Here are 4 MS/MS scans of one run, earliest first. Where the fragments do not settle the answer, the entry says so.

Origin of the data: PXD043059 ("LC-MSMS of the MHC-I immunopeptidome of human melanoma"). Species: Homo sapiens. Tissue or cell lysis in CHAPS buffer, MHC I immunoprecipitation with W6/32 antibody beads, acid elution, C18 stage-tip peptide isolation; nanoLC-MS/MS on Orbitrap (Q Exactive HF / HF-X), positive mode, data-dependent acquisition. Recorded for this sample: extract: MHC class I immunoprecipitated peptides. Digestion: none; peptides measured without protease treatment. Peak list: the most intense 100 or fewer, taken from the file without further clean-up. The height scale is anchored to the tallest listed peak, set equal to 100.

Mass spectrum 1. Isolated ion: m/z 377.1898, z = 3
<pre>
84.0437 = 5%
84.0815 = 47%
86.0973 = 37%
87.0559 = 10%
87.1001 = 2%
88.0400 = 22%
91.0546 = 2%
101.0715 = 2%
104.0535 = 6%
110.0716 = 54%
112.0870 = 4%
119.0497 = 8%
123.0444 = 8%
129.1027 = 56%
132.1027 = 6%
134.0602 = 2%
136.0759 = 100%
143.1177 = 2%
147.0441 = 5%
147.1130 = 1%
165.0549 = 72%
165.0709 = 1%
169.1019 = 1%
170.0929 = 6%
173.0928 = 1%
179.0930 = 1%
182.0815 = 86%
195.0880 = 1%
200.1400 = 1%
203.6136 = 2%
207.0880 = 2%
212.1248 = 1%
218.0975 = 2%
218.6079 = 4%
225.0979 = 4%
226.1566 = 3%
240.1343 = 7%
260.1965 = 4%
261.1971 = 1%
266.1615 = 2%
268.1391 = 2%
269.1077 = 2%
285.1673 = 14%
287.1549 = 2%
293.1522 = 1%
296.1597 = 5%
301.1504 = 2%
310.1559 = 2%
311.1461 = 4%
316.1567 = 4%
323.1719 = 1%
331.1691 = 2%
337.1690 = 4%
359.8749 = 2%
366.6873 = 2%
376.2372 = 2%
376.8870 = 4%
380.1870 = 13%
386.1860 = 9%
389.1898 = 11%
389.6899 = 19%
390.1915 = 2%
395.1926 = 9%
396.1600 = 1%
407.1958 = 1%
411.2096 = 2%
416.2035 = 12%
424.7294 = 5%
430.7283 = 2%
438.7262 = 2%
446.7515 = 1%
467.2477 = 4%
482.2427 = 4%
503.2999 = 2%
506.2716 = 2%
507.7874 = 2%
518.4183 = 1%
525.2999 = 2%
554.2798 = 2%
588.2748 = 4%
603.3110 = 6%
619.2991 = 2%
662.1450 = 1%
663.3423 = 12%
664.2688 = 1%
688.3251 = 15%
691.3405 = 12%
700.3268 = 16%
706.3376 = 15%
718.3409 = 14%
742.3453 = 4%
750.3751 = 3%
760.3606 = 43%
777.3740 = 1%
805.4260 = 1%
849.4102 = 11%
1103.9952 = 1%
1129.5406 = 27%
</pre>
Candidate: unidentified
Neutral mass: 1128.548 Da

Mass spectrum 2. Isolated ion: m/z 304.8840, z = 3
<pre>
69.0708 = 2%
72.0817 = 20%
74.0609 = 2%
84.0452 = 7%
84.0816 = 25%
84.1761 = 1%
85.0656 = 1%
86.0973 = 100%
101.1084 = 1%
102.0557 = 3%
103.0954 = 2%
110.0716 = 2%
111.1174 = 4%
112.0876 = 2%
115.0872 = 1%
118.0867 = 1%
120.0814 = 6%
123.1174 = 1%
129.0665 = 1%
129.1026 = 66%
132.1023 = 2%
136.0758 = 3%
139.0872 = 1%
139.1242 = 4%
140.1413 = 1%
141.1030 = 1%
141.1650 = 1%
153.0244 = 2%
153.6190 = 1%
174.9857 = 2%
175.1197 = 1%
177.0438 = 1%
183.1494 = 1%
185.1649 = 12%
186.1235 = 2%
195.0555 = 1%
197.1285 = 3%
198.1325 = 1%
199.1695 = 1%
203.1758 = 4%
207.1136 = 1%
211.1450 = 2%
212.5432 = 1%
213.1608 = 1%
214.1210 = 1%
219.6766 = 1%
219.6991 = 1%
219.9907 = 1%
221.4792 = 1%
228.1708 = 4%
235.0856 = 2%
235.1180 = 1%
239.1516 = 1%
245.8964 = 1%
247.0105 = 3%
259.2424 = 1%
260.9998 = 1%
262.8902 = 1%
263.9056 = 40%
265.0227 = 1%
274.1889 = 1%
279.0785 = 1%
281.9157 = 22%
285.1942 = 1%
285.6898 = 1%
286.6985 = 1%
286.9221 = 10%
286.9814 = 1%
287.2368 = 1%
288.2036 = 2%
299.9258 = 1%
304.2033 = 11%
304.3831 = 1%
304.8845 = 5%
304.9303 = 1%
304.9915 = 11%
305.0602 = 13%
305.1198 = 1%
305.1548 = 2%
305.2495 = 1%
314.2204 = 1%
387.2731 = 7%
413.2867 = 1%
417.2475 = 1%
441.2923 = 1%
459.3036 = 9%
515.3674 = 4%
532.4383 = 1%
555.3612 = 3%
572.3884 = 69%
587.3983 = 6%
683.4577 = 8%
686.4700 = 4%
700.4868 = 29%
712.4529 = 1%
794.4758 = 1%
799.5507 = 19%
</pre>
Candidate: LVKGKVRL
Confidence: confident
Precursor error: +2.3 ppm | Intensity explained: 53% | Bonds covered: 7 of 7 | Neutral mass: 911.630 Da
Labelled peaks: immonium V = 72.0817, immonium K-NH3 = 84.0816, immonium L/I = 86.0973, immonium K = 101.1084, immonium R-NH3 = 112.0876, y(1) = 132.1023, a(2) = 185.1649, int. KG = 186.1235, b(2) = 213.1608, int. VK = 228.1708, int. VKG = 285.1942, y(5)^2 = 286.6985, y(2) = 288.2036, parent^3 = 304.8845, int. KGK = 314.2204, y(3) = 387.2731, int. VKGK = 413.2867, int. GKVR = 441.2923, y(4) = 515.3674, y(5)-NH3 = 555.3612, y(5) = 572.3884, y(6)-NH3 = 683.4577, y(6) = 700.4868, y(7) = 799.5507

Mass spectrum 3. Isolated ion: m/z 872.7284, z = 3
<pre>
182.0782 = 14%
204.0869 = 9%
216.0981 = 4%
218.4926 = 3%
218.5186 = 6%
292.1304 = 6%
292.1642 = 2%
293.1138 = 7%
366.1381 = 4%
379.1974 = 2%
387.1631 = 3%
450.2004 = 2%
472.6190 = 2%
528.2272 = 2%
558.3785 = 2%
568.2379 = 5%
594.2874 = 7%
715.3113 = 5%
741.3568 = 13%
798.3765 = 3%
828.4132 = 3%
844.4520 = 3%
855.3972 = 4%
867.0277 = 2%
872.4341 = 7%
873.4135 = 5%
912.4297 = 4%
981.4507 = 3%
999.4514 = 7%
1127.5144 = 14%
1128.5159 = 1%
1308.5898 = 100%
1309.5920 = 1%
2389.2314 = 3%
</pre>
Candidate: unknown
Neutral mass: 2615.163 Da

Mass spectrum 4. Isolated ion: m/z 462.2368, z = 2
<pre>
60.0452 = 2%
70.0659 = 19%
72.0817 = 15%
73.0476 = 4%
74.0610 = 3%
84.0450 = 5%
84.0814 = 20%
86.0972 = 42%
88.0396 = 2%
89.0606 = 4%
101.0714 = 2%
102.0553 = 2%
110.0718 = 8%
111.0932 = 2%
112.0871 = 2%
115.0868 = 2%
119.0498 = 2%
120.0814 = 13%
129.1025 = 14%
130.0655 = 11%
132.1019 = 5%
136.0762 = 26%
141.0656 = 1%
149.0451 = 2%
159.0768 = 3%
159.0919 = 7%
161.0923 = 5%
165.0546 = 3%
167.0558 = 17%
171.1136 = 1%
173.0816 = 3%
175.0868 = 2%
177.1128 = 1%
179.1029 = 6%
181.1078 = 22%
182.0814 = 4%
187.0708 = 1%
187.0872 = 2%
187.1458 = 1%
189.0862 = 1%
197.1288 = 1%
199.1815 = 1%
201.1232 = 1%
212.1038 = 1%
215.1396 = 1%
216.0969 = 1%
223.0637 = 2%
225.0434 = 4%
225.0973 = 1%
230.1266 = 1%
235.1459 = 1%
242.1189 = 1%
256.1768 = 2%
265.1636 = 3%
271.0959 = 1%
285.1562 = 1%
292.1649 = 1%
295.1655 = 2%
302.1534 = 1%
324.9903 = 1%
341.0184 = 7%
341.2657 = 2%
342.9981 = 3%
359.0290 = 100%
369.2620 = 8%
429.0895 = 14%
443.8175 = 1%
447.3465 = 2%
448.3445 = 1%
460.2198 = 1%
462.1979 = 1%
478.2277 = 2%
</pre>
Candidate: unassigned
Neutral mass: 922.459 Da